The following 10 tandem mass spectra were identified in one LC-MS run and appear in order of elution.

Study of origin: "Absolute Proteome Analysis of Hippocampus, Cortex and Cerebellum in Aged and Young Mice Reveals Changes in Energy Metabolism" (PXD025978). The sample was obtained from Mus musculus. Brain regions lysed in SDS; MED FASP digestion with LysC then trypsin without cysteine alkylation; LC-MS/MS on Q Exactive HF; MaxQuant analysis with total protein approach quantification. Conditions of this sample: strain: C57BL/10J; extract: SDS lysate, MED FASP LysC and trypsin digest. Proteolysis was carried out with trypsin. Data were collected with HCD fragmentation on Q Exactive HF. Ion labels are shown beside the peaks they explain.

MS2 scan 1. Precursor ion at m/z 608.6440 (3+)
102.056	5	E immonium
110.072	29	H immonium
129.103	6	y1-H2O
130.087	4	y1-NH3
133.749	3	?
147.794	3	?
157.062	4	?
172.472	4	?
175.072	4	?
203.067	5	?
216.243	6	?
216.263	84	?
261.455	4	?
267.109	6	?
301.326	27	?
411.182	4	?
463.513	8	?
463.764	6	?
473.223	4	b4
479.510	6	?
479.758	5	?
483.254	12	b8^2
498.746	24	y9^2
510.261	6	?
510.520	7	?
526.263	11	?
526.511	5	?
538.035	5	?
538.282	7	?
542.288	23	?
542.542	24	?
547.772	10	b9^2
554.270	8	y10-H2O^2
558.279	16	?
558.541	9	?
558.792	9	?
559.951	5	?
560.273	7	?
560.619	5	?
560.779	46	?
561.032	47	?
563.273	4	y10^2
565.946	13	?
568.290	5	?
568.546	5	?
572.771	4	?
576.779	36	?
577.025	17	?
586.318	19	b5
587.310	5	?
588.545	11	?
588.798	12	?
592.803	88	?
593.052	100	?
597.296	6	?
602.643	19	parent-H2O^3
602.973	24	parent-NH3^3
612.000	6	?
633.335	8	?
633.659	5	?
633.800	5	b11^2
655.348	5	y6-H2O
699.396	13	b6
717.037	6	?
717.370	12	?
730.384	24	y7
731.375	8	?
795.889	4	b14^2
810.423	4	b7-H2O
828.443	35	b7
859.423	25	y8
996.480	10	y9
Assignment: QRGMIIEHEGDRPASK (prob. 0.99)

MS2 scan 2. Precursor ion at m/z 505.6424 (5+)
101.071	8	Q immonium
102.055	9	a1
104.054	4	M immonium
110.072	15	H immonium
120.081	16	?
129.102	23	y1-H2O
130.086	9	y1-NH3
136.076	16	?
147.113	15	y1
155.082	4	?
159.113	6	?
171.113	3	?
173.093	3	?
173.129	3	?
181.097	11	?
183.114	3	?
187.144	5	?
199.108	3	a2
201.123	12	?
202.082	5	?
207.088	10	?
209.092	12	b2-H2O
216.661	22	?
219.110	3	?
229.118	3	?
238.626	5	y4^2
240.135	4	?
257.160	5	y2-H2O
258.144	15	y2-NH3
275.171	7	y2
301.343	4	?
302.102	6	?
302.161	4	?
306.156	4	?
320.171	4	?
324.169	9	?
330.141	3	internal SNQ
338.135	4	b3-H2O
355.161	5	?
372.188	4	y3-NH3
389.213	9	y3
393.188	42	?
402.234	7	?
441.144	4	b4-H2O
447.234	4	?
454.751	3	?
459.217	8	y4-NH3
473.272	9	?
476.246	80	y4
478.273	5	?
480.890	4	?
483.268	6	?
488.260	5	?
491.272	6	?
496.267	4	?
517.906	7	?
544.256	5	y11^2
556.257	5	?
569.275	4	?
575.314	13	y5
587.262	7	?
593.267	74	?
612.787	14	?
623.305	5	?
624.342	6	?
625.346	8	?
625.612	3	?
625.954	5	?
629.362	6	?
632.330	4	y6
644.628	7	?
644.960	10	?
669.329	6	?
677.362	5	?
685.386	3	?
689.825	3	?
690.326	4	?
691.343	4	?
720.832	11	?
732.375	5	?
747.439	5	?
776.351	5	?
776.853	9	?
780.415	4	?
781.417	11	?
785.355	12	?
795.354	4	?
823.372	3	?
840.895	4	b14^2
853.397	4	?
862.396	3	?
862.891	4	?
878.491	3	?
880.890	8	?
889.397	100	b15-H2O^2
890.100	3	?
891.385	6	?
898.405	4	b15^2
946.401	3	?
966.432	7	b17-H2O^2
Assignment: EPECIHVMRRWEGGDPGVSNQK (prob. 0.90)

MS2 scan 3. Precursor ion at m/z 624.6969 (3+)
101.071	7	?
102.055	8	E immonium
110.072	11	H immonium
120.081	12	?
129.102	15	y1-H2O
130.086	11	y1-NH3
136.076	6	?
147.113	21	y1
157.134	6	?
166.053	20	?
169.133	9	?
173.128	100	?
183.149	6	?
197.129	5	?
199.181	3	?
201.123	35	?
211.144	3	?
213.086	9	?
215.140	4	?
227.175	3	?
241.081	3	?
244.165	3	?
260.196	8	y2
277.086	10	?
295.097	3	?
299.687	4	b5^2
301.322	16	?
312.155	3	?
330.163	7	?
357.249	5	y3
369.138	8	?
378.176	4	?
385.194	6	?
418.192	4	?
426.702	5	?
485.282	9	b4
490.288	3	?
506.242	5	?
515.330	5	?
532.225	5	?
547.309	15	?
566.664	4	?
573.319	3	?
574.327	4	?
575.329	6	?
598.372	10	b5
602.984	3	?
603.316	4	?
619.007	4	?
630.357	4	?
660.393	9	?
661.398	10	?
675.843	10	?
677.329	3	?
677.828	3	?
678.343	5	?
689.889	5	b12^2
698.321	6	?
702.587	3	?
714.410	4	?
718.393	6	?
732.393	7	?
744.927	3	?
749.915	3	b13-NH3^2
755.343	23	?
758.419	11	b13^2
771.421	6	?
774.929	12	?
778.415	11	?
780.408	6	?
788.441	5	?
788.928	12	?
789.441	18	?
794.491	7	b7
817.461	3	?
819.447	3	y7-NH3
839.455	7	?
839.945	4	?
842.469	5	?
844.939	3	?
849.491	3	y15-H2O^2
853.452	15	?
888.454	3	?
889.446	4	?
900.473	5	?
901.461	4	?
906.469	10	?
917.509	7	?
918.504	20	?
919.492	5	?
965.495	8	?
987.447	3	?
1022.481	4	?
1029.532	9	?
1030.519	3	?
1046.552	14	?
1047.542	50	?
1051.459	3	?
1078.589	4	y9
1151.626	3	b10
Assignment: RTNIIPVLEDARHPLK (prob. 0.90)

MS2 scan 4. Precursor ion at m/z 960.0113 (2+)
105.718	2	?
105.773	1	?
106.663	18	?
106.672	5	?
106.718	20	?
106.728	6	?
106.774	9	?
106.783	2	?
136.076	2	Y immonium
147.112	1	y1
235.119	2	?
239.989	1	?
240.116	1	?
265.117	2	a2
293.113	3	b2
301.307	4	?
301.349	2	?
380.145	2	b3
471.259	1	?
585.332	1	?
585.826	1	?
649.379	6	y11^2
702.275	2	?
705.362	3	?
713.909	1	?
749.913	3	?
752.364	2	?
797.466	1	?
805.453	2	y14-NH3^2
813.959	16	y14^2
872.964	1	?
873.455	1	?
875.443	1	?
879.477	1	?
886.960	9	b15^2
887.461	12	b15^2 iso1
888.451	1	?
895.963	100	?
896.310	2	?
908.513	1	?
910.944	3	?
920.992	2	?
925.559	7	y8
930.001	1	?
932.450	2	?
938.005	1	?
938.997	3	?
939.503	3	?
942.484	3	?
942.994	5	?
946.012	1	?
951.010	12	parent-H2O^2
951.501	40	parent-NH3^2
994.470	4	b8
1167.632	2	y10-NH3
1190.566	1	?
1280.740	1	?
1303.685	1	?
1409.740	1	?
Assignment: YESLELCRPVLQQGRK (prob. 0.99)

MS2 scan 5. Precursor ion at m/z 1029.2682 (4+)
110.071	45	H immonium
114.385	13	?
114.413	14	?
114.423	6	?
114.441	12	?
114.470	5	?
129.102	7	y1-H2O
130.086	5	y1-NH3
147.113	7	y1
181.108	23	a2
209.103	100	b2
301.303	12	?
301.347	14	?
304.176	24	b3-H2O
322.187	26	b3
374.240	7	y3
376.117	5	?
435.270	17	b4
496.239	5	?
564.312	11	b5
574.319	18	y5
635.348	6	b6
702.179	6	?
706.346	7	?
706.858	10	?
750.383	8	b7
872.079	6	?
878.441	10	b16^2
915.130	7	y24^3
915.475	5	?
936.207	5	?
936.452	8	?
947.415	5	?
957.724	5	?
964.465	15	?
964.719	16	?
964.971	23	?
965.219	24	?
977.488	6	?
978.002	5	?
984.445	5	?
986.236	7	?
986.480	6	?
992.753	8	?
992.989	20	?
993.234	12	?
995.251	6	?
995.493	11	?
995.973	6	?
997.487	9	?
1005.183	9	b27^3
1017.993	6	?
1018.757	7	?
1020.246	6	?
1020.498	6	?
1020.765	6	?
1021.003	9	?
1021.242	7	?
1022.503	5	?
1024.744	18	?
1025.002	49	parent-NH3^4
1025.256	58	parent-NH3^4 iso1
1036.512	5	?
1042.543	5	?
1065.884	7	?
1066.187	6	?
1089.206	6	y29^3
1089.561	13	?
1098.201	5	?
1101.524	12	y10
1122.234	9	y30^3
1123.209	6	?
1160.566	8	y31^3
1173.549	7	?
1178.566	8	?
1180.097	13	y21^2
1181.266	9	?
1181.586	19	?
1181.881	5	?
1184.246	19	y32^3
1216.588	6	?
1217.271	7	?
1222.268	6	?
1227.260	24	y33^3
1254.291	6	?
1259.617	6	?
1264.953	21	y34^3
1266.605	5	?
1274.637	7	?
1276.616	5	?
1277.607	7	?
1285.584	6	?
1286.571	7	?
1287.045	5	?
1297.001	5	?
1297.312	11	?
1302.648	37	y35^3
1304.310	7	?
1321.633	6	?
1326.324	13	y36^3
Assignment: HALLEADVAAHQDRIDGITIQARQFQDAGHFDAENIK (prob. 0.90)

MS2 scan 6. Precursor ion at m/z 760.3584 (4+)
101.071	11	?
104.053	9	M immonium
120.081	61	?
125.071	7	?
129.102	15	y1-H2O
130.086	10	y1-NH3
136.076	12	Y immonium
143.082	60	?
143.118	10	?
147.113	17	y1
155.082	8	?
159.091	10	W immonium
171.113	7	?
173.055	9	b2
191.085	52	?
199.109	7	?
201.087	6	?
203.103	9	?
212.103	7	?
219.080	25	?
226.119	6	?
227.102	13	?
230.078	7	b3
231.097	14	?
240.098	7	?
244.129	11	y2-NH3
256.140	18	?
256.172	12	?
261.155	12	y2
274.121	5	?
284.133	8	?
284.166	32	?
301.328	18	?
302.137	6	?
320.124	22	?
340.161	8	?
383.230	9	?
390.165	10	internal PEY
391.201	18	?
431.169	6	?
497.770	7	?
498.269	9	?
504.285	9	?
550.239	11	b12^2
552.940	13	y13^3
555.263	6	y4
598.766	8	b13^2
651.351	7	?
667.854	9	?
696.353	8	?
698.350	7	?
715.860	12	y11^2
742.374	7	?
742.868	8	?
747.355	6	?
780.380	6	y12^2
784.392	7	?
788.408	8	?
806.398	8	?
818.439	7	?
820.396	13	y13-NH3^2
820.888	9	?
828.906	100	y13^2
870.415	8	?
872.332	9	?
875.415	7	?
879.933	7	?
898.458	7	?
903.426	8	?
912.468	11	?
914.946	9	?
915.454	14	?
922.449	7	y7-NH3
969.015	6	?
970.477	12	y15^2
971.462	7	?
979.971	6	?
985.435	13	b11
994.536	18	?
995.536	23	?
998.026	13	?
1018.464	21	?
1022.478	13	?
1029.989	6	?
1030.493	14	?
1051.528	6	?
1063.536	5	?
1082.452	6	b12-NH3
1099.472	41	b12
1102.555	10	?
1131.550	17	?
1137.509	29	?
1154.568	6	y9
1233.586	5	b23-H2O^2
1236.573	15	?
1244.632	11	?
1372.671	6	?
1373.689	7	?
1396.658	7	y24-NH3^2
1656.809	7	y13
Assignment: DGGGDGGRAELNPWPEYINTRLDMYNK (prob. 0.99)

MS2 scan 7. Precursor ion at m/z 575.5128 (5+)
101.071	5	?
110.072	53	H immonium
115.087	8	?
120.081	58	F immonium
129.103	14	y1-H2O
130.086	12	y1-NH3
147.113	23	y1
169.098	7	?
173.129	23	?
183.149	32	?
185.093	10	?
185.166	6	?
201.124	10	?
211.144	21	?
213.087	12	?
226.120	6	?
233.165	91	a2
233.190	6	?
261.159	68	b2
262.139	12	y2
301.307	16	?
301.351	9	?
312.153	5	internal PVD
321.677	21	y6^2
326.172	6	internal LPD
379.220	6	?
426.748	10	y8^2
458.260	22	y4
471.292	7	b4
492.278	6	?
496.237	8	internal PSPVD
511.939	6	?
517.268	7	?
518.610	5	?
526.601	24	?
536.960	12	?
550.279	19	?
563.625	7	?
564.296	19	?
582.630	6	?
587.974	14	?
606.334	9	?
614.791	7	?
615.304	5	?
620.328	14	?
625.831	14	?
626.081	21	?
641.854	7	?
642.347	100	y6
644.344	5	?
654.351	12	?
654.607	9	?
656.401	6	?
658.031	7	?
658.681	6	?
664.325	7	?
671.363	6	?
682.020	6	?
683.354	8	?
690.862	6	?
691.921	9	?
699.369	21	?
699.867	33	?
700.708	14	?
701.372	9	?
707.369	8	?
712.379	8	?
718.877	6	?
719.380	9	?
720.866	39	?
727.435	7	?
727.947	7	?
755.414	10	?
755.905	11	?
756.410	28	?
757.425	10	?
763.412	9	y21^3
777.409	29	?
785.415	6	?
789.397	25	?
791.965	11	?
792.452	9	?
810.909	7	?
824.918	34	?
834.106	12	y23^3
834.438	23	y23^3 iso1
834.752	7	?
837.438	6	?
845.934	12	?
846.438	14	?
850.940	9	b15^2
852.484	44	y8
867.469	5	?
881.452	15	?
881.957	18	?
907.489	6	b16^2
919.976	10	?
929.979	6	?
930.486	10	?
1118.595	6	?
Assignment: LFLPDGMEARLRSDVIHAPLPSPVDK (prob. 0.90)

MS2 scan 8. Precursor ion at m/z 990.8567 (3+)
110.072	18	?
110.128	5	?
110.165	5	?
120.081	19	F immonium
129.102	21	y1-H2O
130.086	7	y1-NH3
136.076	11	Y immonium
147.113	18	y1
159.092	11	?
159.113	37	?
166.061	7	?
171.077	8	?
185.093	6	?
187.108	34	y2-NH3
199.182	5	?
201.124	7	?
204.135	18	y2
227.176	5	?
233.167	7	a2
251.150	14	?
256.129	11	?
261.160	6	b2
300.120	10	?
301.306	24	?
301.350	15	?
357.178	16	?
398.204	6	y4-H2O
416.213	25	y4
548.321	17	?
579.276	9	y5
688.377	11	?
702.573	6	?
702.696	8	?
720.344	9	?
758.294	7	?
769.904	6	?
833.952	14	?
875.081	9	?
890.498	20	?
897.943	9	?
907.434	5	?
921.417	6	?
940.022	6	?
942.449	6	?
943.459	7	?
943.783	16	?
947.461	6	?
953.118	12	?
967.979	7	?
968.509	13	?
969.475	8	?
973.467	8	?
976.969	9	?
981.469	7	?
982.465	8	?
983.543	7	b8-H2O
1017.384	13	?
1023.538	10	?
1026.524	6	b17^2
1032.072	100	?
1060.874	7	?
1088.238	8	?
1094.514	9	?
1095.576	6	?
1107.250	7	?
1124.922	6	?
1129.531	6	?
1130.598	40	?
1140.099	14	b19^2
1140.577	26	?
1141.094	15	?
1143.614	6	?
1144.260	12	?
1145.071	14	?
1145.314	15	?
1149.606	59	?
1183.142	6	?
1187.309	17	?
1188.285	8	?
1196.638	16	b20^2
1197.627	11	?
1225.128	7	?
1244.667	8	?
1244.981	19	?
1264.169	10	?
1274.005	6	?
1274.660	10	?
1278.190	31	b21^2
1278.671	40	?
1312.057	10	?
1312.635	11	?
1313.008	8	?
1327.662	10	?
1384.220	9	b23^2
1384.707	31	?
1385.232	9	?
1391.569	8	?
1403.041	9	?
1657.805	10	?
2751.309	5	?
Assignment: LFYVPQRPYMTLGTLRDQVIYPDGK (prob. 0.90)

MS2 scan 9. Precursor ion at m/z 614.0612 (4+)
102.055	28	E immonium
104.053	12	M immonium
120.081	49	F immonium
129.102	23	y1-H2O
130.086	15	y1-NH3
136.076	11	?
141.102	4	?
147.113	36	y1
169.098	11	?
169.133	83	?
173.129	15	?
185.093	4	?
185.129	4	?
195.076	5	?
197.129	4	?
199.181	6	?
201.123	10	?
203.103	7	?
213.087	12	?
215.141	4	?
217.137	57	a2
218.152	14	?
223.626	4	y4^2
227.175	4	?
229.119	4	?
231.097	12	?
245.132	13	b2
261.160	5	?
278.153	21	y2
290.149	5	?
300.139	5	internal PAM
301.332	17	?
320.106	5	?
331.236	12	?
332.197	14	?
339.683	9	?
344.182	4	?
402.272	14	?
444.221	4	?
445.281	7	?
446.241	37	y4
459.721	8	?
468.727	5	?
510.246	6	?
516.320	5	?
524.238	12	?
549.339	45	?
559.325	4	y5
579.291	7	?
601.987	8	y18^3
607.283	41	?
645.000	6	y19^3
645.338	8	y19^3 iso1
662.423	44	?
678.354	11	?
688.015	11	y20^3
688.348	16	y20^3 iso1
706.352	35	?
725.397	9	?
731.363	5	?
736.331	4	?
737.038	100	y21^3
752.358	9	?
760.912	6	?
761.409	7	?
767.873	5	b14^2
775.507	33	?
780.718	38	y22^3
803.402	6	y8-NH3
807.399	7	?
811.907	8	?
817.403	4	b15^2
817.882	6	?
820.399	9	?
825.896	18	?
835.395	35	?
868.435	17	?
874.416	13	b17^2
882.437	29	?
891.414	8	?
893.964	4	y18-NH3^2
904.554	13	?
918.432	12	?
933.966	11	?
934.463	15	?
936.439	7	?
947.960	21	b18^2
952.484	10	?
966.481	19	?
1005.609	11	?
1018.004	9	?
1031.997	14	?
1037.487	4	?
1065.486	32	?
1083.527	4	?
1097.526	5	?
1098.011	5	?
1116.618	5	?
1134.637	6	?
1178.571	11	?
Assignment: LMFEELRNACRGGGVGGFLPAMK (prob. 0.99)
Likely also present: ARESYVETELIFALAK, 3+, precursor 614.00. Ions: y2 218.152, y3 331.236, y4 402.272, b4 444.221, y5 549.339, b5 607.283, y6 662.423, b6 706.352, y7 775.507, b7 835.395, y8 904.554, b8 936.439, b9 1065.486, y10 1134.637, b10 1178.571

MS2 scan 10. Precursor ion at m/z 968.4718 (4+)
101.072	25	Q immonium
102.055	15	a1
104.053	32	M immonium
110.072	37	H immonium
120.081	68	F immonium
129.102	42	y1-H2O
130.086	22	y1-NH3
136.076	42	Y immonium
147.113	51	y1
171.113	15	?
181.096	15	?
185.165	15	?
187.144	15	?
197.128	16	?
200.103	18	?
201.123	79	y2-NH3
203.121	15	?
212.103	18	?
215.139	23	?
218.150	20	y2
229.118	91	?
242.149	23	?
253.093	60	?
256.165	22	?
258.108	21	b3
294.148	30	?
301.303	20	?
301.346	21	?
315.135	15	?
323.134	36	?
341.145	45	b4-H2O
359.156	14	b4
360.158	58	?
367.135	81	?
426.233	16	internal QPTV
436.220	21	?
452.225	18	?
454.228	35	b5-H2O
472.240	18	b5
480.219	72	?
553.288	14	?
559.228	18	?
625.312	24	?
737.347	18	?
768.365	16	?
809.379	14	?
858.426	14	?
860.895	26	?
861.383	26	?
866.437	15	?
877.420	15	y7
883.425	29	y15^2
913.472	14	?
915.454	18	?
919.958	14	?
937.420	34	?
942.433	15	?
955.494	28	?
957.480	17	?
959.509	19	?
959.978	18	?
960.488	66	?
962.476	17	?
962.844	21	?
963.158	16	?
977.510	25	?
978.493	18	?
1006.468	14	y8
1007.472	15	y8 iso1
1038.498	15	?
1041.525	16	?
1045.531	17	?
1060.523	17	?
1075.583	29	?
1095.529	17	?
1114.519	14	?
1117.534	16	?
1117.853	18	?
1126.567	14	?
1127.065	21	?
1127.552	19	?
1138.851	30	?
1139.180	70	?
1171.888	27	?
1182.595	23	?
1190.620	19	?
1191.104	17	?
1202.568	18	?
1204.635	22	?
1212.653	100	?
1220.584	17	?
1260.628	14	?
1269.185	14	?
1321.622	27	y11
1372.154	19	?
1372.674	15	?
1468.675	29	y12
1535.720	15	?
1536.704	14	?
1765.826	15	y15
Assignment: EGATLVCGGNQVPRPGFFFQPTVFTDVEDHMYIAK (prob. 0.90)